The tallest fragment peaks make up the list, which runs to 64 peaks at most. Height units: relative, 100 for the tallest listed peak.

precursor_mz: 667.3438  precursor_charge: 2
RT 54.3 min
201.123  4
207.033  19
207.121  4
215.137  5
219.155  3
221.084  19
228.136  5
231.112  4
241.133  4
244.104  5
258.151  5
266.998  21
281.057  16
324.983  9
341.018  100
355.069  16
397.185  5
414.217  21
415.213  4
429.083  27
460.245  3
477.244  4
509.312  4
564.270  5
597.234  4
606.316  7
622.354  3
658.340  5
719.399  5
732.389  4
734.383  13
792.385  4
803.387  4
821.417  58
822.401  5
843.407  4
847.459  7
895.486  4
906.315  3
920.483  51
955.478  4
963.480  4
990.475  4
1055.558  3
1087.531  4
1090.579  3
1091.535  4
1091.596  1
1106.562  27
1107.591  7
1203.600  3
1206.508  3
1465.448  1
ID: NLWVSGLSSNTR
Match probability: 0.99
Modifications: none; Elemental formula: C57H92N18O19; Monoisotopic mass: 1332.6786 Da; Precursor error: -4.2 ppm; Bonds covered: 6 of 11; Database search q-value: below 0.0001; Measured neutral mass: 1332.673 Da
Interpreted peaks: b2 228.136 | b3-NH3 397.185 | b3 414.217 | y4 477.244 | y5 564.270 | parent-H2O^2+ 658.340 | y7 734.383 | y8 821.417 | y9 920.483 | y10 1106.562

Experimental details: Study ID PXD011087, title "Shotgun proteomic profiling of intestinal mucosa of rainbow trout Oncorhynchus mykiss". Sample from Oncorhynchus mykiss. Sample conditions: material: posterior intestinal mucosa; treatment: Yersinia ruckeri biotype 1 (CSF007-82) bath exposure; time: 3 days post exposure; extract: FASP tryptic digest. Digestion was done with trypsin. The instrument was TripleTOF 5600.